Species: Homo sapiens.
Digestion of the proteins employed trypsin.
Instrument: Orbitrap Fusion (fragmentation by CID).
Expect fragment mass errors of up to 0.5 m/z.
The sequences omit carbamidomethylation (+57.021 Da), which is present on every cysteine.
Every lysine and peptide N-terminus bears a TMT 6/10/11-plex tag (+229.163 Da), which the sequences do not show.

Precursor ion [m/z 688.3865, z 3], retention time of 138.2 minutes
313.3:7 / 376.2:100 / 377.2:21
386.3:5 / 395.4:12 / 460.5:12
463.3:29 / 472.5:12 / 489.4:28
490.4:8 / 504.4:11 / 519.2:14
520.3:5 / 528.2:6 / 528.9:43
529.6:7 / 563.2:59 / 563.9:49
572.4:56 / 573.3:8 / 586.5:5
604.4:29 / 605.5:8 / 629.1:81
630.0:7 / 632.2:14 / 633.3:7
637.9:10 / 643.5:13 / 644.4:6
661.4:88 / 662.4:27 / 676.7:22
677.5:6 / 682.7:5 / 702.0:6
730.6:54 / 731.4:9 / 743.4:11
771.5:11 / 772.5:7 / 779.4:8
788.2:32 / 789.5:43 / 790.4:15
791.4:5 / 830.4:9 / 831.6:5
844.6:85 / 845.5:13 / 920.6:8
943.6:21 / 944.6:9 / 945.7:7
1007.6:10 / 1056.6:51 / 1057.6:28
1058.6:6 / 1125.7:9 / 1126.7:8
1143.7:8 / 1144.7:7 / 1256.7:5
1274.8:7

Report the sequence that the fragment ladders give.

The precursor, m/z 688.3865 with charge state 3+, has neutral mass 2062.138 Da.

Beginning at water plus a proton (19.018), read the y ions from the C-terminus:
y1 376.2: +357.2 = K(+229.16)
y2 489.4: +113.2 = L/I
y3 604.4: +115.0 = D
y4 661.4: +57.0 = G
y5 789.5: +128.1 = Q
y6 920.6: +131.1 = M
y7 1007.6: +87.0 = S
Taking the last y ion from MH+ leaves 1055.5 = a stretch that the mass alone does not identify

For the b series, read from the N-terminus and start from a proton (1.007):
b(n) 743.4: +742.4 = possibly K(+229.16) + R, after taking off the terminal +229.16
b(n) 830.4: +87.0 = S
b(n) 943.6: +113.2 = L/I
b(n) 1056.6: +113.0 = L/I
b(n) 1143.7: +87.1 = S
b(n) 1274.8: +131.1 = M

Sequence with mass gaps: {742.4}SLLSMQGDLK. Each L may be isoleucine.

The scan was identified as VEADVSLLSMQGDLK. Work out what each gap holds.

Gap 742.4 -> (tmt)-VEADV (742.406)
The peptide's calculated mass is 2062.139 Da.

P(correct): 0.99
Peak identities: 376.2 [y1] | 377.2 [y1 isotope] | 395.4 [y5^2] | 463.3 [b7-18^2] | 472.5 [b7^2] | 489.4 [y2] | 490.4 [y2 isotope] | 504.4 [y7^2] | 528.9 [b8^2] | 572.4 [b9^2] | 586.5 [y3-18] | 604.4 [y3] | 605.5 [y3 isotope] | 629.1 [b10-18^2] | 637.9 [b10^2] | 643.5 [y4-18] | 661.4 [y4] | 662.4 [y4 isotope] | 682.7 [precursor-18^3] | 730.6 [b12^2] | 743.4 [b5] | 771.5 [y5-18] | 788.2 [b13^2] | 789.5 [y5] | 790.4 [y5 isotope] | 830.4 [b6] | 831.6 [b6 isotope] | 844.6 [b14^2] | 920.6 [y6] | 943.6 [b7] | 944.6 [b7 isotope] | 1007.6 [y7] | 1056.6 [b8] | 1057.6 [b8 isotope] | 1125.7 [b9-18] | 1143.7 [b9] | 1144.7 [b9 isotope] | 1256.7 [b10-18] | 1274.8 [b10]